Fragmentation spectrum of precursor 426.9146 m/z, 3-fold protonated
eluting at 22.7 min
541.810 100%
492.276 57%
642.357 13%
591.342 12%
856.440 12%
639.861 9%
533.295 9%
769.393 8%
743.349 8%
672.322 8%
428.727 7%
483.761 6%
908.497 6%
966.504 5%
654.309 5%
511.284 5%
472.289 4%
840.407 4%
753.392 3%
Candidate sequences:
* PVVGRQPQIER (fairly high)
Mods: none | Chemical formula: C55H95N19O16 | Theoretical neutral mass: 1277.7204 Da | Mass error: +1.2 ppm | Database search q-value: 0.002 | Precursor neutral mass: 1277.722 Da | Residues whose order the peaks leave open: G4-Q6, P7-R11
Marked peaks: 541.810 -> y9^2+, 492.276 -> y8^2+, 642.357 -> y5, 591.342 -> y10^2+, 533.295 -> y9-NH3^2+, 483.761 -> y8-NH3^2+, 908.497 -> y7-H2O, 966.504 -> y8-NH3, 753.392 -> y6-NH3

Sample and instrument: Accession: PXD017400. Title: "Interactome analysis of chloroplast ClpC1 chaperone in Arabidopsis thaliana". The sample is from Arabidopsis thaliana. Sample details: material: rosette leaf, StrepTactin affinity eluate. The peptides come from proteins digested with trypsin. The spectra were recorded on Q Exactive.